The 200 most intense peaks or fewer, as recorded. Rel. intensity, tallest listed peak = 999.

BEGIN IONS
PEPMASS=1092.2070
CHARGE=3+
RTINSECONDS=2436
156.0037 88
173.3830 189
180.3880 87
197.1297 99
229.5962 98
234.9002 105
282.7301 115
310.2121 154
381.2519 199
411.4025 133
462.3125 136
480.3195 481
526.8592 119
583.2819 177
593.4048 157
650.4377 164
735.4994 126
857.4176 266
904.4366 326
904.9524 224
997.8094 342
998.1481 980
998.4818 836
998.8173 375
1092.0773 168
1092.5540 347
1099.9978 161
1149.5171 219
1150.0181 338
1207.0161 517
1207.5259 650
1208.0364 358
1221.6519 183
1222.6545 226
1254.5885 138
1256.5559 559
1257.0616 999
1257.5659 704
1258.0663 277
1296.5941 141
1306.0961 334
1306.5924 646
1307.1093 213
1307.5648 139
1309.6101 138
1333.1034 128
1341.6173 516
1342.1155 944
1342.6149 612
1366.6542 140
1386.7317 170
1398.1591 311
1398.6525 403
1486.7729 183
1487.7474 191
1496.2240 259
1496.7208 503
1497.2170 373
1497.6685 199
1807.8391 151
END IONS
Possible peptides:
- LGIPVIAVVDTNC(+57.02)DPELVDHIM(+15.99)PGNDDAIR	90%
Precursor mass error: -0.5 ppm | Cleavages seen: 11 of 29 | From protein: Small ribosomal subunit protein uS2 (rpsB, A0A0D8FWS9) | Protein's organism: Ferrimicrobium acidiphilum | Precursor neutral mass: 3273.599 Da
Peak assignments:
310.2121 → int. IPV
381.2519 → b4
462.3125 → b5-H2O
480.3195 → b5
593.4048 → b6
857.4176 → y8
904.4366 → y16++
997.8094 → y27+++
998.1481 → y27+++ 13C
998.4818 → y27+++ 13C2
998.8173 → y27+++ 13C3
1149.5171 → y20++
1150.0181 → y20++ 13C
1207.0161 → y21++
1207.5259 → y21++ 13C
1208.0364 → y21++ 13C2
1254.5885 → y11
1256.5559 → y22++
1257.0616 → y22++ 13C
1257.5659 → y22++ 13C2
1258.0663 → y22++ 13C3
1306.0961 → y23++
1306.5924 → y23++ 13C
1309.6101 → y24-CH4SO++
1333.1034 → y24-NH3++
1341.6173 → y24++
1342.1155 → y24++ 13C
1342.6149 → y24++ 13C2
1398.1591 → y25++
1398.6525 → y25++ 13C
1496.2240 → y27++
1496.7208 → y27++ 13C
1497.2170 → y27++ 13C2

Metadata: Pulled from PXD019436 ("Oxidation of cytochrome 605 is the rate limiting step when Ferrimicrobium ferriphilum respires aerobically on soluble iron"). Organism: Ferrimicrobium acidiphilum DSM 19497. Protease used: trypsin. Instrument: Orbitrap Fusion (fragmentation by HCD).